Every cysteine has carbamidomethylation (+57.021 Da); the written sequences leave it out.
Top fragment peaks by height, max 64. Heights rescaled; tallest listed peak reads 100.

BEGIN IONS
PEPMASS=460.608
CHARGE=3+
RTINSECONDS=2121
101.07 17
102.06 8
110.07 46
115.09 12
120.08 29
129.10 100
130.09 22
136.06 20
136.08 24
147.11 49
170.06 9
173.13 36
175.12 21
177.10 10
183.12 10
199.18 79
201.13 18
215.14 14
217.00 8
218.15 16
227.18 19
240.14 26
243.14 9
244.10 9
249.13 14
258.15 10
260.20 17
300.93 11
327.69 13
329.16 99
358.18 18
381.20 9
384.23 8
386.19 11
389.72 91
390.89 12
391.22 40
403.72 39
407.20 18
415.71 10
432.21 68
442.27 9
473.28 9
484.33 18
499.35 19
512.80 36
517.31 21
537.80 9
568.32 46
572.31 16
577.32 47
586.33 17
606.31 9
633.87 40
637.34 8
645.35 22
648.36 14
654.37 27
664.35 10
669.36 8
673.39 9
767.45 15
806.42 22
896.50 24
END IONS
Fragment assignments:
101.07,imm(Q)
102.06,imm(E)
110.07,imm(H)
129.10,y_1-H2O
130.09,y_1-NH3
147.11,y_1
199.18,a_2
227.18,b_2
260.20,y_2
327.69,y_5^2
384.23,y_6^2
512.80,y_8^2
517.31,y_4
568.32,y_9-H2O^2
577.32,y_9^2
633.87,y_10^2
637.34,y_5-NH3
654.37,y_5
767.45,y_6
896.50,y_7
Putative peptide: LLEKEIHEQLK (very high)
Mods: none
Molecular formula: C62H106N16O19
Theoretical neutral mass: 1378.7820 Da
Share of listed intensity explained: 41%
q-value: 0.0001
Source protein: DNA repair protein RecN (recN, A0AAW9JNX6)
Residues: 376-386
Species: Carnobacterium maltaromaticum
Neutral mass: 1378.802 Da

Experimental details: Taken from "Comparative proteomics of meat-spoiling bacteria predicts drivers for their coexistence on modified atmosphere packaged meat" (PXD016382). Recorded for this sample: material: bacterial cells; medium: meat simulation medium; time: exponential growth phase. Digested with trypsin. Run on Q Exactive HF-X, fragmented with HCD.